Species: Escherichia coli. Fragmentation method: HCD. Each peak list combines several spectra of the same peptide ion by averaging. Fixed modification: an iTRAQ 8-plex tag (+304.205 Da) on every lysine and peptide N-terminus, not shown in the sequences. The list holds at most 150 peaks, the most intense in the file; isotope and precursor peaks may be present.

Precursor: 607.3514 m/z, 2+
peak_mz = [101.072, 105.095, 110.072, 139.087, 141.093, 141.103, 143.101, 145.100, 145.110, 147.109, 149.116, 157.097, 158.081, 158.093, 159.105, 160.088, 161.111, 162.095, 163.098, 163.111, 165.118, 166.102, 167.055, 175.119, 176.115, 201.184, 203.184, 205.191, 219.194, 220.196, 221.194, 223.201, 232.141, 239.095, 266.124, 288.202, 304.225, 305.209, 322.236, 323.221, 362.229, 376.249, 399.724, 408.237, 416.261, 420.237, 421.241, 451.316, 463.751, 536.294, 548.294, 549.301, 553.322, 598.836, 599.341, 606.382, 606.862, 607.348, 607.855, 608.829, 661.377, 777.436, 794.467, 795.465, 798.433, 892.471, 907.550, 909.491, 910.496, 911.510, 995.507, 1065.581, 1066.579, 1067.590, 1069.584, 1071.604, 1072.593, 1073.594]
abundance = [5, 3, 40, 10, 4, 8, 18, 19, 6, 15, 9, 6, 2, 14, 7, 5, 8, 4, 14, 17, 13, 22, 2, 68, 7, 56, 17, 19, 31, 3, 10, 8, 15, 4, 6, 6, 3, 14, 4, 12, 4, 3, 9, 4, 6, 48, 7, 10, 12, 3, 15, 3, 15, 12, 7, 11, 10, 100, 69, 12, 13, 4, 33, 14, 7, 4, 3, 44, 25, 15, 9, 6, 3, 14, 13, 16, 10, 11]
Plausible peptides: {"DQLHQLR": "high"}
PTMs: only the fixed ones | Calculated monoisotopic mass: 1212.6882 Da | Share of listed intensity explained: 54% | Order not fixed by the main ion series: none
Peak assignments:
101.072	immonium Q
110.072	immonium H
158.093	y1-NH3
175.119	y1
266.124	int(HQ)
288.202	y2
305.209	cleaved tag
399.724	b4++
416.261	y3
420.237	b1
421.241	b1 iso1
463.751	b5++
536.294	y4-NH3
548.294	b2
549.301	b2 iso1
553.322	y4
598.836	parent-NH3++
599.341	parent-NH3++ iso1
607.348	parent++
607.855	parent++ iso1
661.377	b3
777.436	y6-NH3
794.467	y6
795.465	y6 iso1
798.433	b4
909.491	b5-NH3
910.496	b5-NH3 iso1
911.510	b5-NH3 iso2